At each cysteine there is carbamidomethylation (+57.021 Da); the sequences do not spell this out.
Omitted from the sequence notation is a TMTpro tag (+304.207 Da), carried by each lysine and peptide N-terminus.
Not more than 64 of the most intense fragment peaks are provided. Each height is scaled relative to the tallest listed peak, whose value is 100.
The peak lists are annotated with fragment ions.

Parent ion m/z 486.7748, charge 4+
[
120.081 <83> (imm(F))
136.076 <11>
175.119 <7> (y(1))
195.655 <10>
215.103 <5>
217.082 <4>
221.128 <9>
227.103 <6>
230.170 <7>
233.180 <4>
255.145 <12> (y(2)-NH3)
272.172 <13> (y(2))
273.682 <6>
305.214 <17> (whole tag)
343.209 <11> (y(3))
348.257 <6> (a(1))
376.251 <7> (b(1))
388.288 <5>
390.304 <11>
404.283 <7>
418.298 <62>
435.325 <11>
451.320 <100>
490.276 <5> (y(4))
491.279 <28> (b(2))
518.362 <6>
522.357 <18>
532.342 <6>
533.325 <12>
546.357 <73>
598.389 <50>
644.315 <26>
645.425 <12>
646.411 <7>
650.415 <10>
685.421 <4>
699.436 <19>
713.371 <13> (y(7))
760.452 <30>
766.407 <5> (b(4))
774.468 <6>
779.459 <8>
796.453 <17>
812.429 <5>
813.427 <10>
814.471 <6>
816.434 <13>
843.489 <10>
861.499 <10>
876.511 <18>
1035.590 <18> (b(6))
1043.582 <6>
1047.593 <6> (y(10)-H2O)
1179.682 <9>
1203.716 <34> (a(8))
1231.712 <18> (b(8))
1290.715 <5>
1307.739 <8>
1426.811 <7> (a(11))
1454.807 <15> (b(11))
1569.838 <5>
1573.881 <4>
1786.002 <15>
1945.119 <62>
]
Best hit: ADFQLRPVPS[-18.0106]GFAPR
Estimated confidence: high
Elemental formula: C84[13C]7H139N23[15N]2O22; Calculated monoisotopic mass: 1943.0702 Da; Matched intensity: 29%; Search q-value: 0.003; Protein: Protein tweety homolog 1 (Ttyh1, P0C5X8); Residues: 22-36; Protein's organism: Rattus norvegicus; Observed mass: 1943.070 Da

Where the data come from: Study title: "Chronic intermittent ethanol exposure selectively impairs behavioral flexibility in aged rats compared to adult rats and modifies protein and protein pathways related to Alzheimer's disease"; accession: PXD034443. Organism: Rattus norvegicus. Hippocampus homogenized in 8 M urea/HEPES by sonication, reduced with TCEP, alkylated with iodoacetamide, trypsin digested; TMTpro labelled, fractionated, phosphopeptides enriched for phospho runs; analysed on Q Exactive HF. Cleavage enzyme: trypsin. The data come from Q Exactive HF.